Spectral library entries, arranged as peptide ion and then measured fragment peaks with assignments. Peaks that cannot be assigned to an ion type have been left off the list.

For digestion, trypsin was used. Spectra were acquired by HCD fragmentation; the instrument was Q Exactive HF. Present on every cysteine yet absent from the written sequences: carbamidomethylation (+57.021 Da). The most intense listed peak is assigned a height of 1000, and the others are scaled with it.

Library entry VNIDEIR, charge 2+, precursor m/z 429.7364
158.093   32 <y1-NH3+>
175.119   250 <y1+>
186.125   140 <a2+>
197.093   192 <b2-NH3+>
200.139   234 <internal-NI-CO>
201.123   52 <internal-ID-CO>
214.118   514 <b2+>
228.135   90 <internal-NI>
229.119   41 <internal-ID>
271.175   37 <y2-NH3+>
288.203   471 <y2+>
323.186   25 <y5++>
417.247   398 <y3+>
532.273   698 <y4+>
628.334   26 <y5-NH3+>
645.358   1000 <y5+>
742.374   299 <y6-NH3+>
759.400   580 <y6+>
P(correct): 0.98

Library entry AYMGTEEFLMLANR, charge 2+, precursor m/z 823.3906
120.081   241 <imm F>
136.076   674 <imm Y>
207.112   1000 <a2+>
235.108   984 <b2+>
289.161   191 <y2+>
360.198   253 <y3+>
473.286   218 <y4+>
604.327   284 <y5+>
717.409   374 <y6+>
864.478   742 <y7+>
993.519   323 <y8+>
1122.544   317 <y9+>
1280.612   716 <y11+>
P(correct): 0.99

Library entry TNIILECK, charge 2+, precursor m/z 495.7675
102.056   53 <imm E>
129.103   577 <y1-H2O+>
130.086   117 <y1-NH3+>
147.113   160 <y1+>
188.103   45 <a2+>
198.086   45 <b2-H2O+>
199.071   42 <b2-NH3+>
216.098   1000 <b2+>
289.133   66 <y2-H2O+>
307.144   494 <y2+>
311.171   50 <b3-H2O+>
312.155   66 <b3-NH3+>
329.183   239 <b3+>
403.167   49 <internal-LEC>
418.176   225 <y3-H2O+>
436.186   184 <y3+>
486.761   34 <parent-H2O++>
549.271   755 <y4+>
662.354   568 <y5+>
775.436   356 <y6+>
P(correct): 0.99